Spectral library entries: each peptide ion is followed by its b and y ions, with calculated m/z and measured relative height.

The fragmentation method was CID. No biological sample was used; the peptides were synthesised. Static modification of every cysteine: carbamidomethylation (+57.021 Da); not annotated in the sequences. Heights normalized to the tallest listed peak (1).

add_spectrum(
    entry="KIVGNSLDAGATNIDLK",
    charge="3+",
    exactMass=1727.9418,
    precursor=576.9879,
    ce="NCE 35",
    ms2=[(171.131,0.01,"b3^2"),(188.116,0.01,"y3^2"),(242.186,0.07,"b2"),(260.197,0.35,"y2"),(300.179,0.03,"b6^2"),(341.255,0.11,"b3"),(352.203,0.13,"y6^2"),(356.721,0.13,"b7^2"),(375.224,0.19,"y3"),(387.721,0.10,"y7^2"),(398.276,0.04,"b4"),(414.235,0.23,"b8^2"),(416.232,0.14,"y8^2"),(449.753,0.50,"b9^2"),(451.751,0.29,"y9^2"),(478.264,0.34,"b10^2"),(488.308,0.23,"y4"),(509.264,0.25,"y10^2"),(512.319,0.08,"b5"),(513.783,0.44,"b11^2"),(564.306,0.35,"b12^2"),(565.806,0.37,"y11^2"),(599.351,0.20,"b6"),(602.351,0.45,"y5"),(609.322,0.05,"y12^2"),(621.328,0.20,"b13^2"),(666.344,0.02,"y13^2"),(677.870,0.23,"b14^2"),(694.854,0.05,"y14^2"),(703.398,1.00,"y6"),(712.435,0.33,"b7"),(735.383,0.48,"b15^2"),(744.389,0.14,"y15^2"),(774.436,0.31,"y7"),(791.925,0.81,"b16^2"),(800.931,0.07,"y16^2"),(827.462,0.43,"b8"),(831.457,0.55,"y8"),(898.499,0.30,"b9"),(902.494,0.08,"y9"),(955.521,0.15,"b10"),(1017.521,0.15,"y10"),(1026.558,0.05,"b11"),(1127.605,0.01,"b12"),(1241.648,0.01,"b13"),(1331.680,0.01,"y13"),(1469.759,0.01,"b15")]
)

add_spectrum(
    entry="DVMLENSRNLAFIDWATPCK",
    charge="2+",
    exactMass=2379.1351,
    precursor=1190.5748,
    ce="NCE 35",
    ms2=[(346.143,0.01,"b3"),(404.196,0.49,"y3"),(459.227,0.01,"b4"),(505.244,0.16,"y4"),(576.281,0.07,"y5"),(586.790,0.01,"b10^2"),(588.270,0.01,"b5"),(604.792,0.01,"y10^2"),(622.309,0.01,"b11^2"),(661.334,0.01,"y11^2"),(702.313,0.02,"b6"),(718.356,0.02,"y12^2"),(752.385,0.02,"b13^2"),(762.360,0.67,"y6"),(789.345,0.01,"b7"),(796.406,0.01,"y13^2"),(839.922,0.01,"y14^2"),(877.387,0.30,"y7"),(896.944,0.14,"y15^2"),(902.938,0.04,"b15^2"),(938.457,0.02,"b16^2"),(945.446,0.08,"b8"),(961.465,0.04,"y16^2"),(988.980,0.02,"b17^2"),(990.471,0.19,"y8"),(1037.507,0.01,"b18^2"),(1059.489,0.11,"b9"),(1117.522,0.04,"b19^2"),(1137.540,0.27,"y9"),(1172.573,0.36,"b10"),(1208.577,0.18,"y10"),(1243.610,0.29,"b11"),(1321.661,0.09,"y11"),(1390.678,0.24,"b12"),(1435.704,0.04,"y12"),(1503.762,0.45,"b13"),(1591.805,0.02,"y13"),(1618.789,1.00,"b14"),(1678.837,0.02,"y14"),(1792.880,0.02,"y15"),(1804.869,0.13,"b15"),(1875.906,0.20,"b16"),(1921.922,0.01,"y16"),(1976.953,0.39,"b17")]
)

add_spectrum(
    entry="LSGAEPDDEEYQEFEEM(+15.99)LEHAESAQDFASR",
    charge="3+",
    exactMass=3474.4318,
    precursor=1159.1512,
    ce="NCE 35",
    ms2=[(329.182,0.01,"b4"),(333.188,0.01,"y3"),(362.175,0.01,"y6^2"),(441.209,0.01,"y8^2"),(458.225,0.03,"b5"),(480.257,0.03,"y4"),(541.249,0.01,"y10^2"),(555.277,0.01,"b6"),(595.283,0.01,"y5"),(609.779,0.01,"y11^2"),(670.304,0.01,"b7"),(674.300,0.01,"y12^2"),(723.342,0.01,"y6"),(730.842,0.01,"y13^2"),(785.331,0.01,"b8"),(794.379,0.01,"y7"),(804.360,0.01,"y14^2"),(868.881,0.01,"y15^2"),(881.411,0.03,"y8"),(914.374,0.01,"b9"),(933.402,0.02,"y16^2"),(1006.936,0.20,"y17^2"),(1010.454,0.02,"y9"),(1043.416,0.01,"b10"),(1071.458,0.04,"y18^2"),(1081.491,0.02,"y10"),(1135.487,0.04,"y19^2"),(1197.981,0.01,"b20^2"),(1206.480,0.01,"b11"),(1217.019,0.07,"y20^2"),(1218.550,0.02,"y11"),(1233.500,0.01,"b21^2"),(1281.540,0.05,"y21^2"),(1298.021,0.01,"b22^2"),(1334.538,0.01,"b12"),(1341.537,0.01,"b23^2"),(1346.061,0.08,"y22^2"),(1347.592,0.03,"y12"),(1377.056,0.01,"b24^2"),(1403.575,0.06,"y23^2"),(1441.085,0.01,"b25^2"),(1460.676,0.01,"y13"),(1461.088,0.01,"y24^2"),(1463.581,0.01,"b13"),(1498.599,0.02,"b26^2"),(1509.615,1.00,"y25^2"),(1574.136,0.06,"y26^2"),(1607.651,0.01,"b28^2"),(1607.712,0.01,"y14"),(1609.654,0.01,"y27^2"),(1610.649,0.01,"b14"),(1638.165,0.02,"y28^2"),(1736.754,0.01,"y15"),(1739.692,0.01,"b15"),(1865.797,0.01,"y16"),(1868.734,0.01,"b16")]
)

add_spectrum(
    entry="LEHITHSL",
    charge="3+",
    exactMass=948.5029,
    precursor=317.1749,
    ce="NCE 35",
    ms2=[(110.071,0.01,"immonium H"),(132.102,0.03,"y1"),(178.600,0.01,"y3^2"),(190.600,0.02,"b3^2"),(219.134,0.09,"y2"),(229.124,0.01,"y4^2"),(243.134,0.02,"b2"),(247.142,0.01,"b4^2"),(285.666,0.10,"y5^2"),(297.666,0.03,"b5^2"),(354.195,0.06,"y6^2"),(356.193,0.01,"y3"),(366.195,0.15,"b6^2"),(380.193,0.09,"b3"),(409.711,0.62,"b7^2"),(418.717,1.00,"y7^2"),(457.241,0.06,"y4"),(493.277,0.01,"b4"),(570.325,0.02,"y5"),(594.325,0.01,"b5"),(707.383,0.01,"y6"),(731.383,0.01,"b6")]
)

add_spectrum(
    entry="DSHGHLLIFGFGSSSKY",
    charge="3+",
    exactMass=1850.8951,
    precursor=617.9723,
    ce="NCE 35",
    ms2=[(182.081,0.04,"y1"),(199.077,0.01,"b4^2"),(199.108,0.01,"y3^2"),(203.066,0.01,"b2"),(242.624,0.01,"y4^2"),(267.606,0.01,"b5^2"),(286.140,0.01,"y5^2"),(310.176,0.03,"y2"),(324.148,0.03,"b6^2"),(340.125,0.01,"b3"),(380.690,0.18,"b7^2"),(388.185,0.03,"y7^2"),(397.147,0.02,"b4"),(397.208,0.02,"y3"),(416.695,0.02,"y8^2"),(437.233,0.34,"b8^2"),(484.240,0.04,"y4"),(490.230,0.12,"y9^2"),(510.767,0.21,"b9^2"),(534.206,0.02,"b5"),(539.277,0.33,"b10^2"),(546.772,0.06,"y10^2"),(571.272,0.08,"y5"),(603.314,0.03,"y11^2"),(612.812,0.01,"b11^2"),(628.294,0.18,"y6"),(641.322,0.14,"b12^2"),(647.290,0.04,"b6"),(659.856,0.01,"y12^2"),(684.838,0.04,"b13^2"),(728.354,0.05,"b14^2"),(728.385,0.05,"y13^2"),(756.896,0.02,"y14^2"),(760.374,0.13,"b7"),(771.870,0.16,"b15^2"),(775.362,0.12,"y7"),(825.425,0.01,"y15^2"),(832.384,0.28,"y8"),(835.918,1.00,"b16^2"),(873.458,0.16,"b8"),(979.452,0.17,"y9"),(1020.526,0.03,"b9"),(1077.548,0.04,"b10"),(1092.536,0.05,"y10"),(1205.620,0.01,"y11"),(1224.616,0.01,"b11"),(1281.637,0.01,"b12"),(1318.704,0.01,"y12"),(1368.670,0.01,"b13"),(1455.702,0.01,"b14"),(1455.763,0.01,"y13"),(1542.734,0.01,"b15")]
)

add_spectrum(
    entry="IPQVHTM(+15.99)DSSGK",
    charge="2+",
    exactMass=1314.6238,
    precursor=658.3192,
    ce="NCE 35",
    ms2=[(204.134,0.01,"y2"),(211.144,0.01,"b2"),(291.166,0.02,"y3"),(339.203,0.03,"b3"),(378.198,0.16,"y4"),(412.210,0.01,"b7^2"),(438.271,0.07,"b4"),(439.687,0.02,"y8^2"),(489.221,0.01,"y9^2"),(493.225,0.02,"y5"),(513.240,0.01,"b9^2"),(553.251,0.08,"y10^2"),(556.756,0.01,"b10^2"),(575.330,0.06,"b5"),(585.266,0.01,"b11^2"),(601.777,1.00,"y11^2"),(640.261,0.12,"y6"),(676.378,0.01,"b6"),(741.308,0.11,"y7"),(823.413,0.02,"b7"),(878.367,0.25,"y8"),(938.440,0.17,"b8"),(977.436,0.15,"y9"),(1025.472,0.02,"b9"),(1105.494,0.08,"y10"),(1112.504,0.02,"b10"),(1169.526,0.02,"b11"),(1202.547,0.01,"y11")]
)

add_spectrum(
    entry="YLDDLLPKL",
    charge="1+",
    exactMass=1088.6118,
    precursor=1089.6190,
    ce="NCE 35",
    ms2=[(357.250,0.64,"y3"),(392.182,0.10,"b3"),(470.334,0.20,"y4"),(507.209,0.46,"b4"),(583.418,0.49,"y5"),(620.293,0.93,"b5"),(698.445,0.46,"y6"),(733.377,1.00,"b6"),(813.472,0.11,"y7"),(830.429,0.05,"b7"),(958.524,0.37,"b8")]
)

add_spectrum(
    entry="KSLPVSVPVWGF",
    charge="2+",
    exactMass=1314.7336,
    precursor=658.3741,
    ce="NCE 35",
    ms2=[(216.134,0.01,"b2"),(223.108,0.03,"y2"),(329.218,0.04,"b3"),(356.224,0.01,"b7^2"),(409.187,0.10,"y3"),(426.271,0.01,"b4"),(454.284,0.01,"b9^2"),(508.255,0.01,"y4"),(525.340,0.09,"b5"),(547.324,0.11,"b10^2"),(575.835,0.31,"b11^2"),(605.308,0.99,"y5"),(612.372,0.04,"b6"),(704.377,0.04,"y6"),(711.440,1.00,"b7"),(791.409,0.06,"y7"),(808.493,0.01,"b8"),(890.477,0.01,"y8"),(907.561,0.22,"b9"),(987.530,0.11,"y9"),(1093.641,0.13,"b10"),(1100.614,0.01,"y10"),(1150.662,0.04,"b11"),(1187.646,0.01,"y11")]
)